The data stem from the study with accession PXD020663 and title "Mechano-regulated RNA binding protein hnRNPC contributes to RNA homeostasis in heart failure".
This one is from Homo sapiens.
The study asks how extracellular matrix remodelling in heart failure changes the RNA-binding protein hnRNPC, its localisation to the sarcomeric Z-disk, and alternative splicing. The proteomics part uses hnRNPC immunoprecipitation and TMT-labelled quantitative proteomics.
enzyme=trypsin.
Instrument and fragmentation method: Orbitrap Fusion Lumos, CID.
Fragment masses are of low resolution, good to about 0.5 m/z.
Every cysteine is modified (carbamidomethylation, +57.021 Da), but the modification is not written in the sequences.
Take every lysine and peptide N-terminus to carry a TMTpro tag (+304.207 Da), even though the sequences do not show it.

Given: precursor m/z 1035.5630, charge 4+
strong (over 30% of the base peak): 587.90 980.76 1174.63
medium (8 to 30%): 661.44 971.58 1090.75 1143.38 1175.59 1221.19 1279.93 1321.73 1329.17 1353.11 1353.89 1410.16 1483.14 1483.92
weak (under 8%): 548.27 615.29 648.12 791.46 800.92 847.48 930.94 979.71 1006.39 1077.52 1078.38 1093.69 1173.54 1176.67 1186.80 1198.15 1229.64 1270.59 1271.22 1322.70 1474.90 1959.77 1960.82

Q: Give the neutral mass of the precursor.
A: Mass (neutral) 4138.223 Da, computed as (m/z − 1.00728) × 4.

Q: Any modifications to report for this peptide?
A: Nope.

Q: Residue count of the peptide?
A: Residue count: 25.

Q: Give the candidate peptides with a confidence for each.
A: DCGCKPCICTVPEVSSVFIFPPKPK [99%]

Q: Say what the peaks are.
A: y(3) 980.76, y(5) 1174.63, y(5)++ 587.90, y(5) iso1 1175.59, b(19)++ 1410.16, b(20)++ 1483.14, y(14)++ 1090.75, y(6)++ 661.44, b(17)++ 1279.93, b(14)++ 1143.38, b(16)-H2O++ 1221.19, y(6) 1321.73, b(18)++ 1353.11, b(5)++ 615.29, b(10)++ 930.94, b(13)++ 1093.69, y(2) 548.27, y(17)+++ 847.48, y(6) iso1 1322.70, b(11) iso1 1960.82, b(5) 1229.64, y(4) 1077.52, b(15)++ 1186.80, b(11) 1959.77, y(4) iso1 1078.38, b(23)+++ 1198.15

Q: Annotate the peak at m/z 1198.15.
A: m/z 1198.15: b(23)+++, the first 23 residues (DCGCKPCICTVPEVSSVFIFPPK), charge 3+.

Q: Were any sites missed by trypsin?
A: Zero.

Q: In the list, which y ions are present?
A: y2, y3, y4, y5, y6, y14 and y17.

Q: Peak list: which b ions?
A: b5, b10, b11, b13, b14, b15, b17, b18, b19, b20 and b23.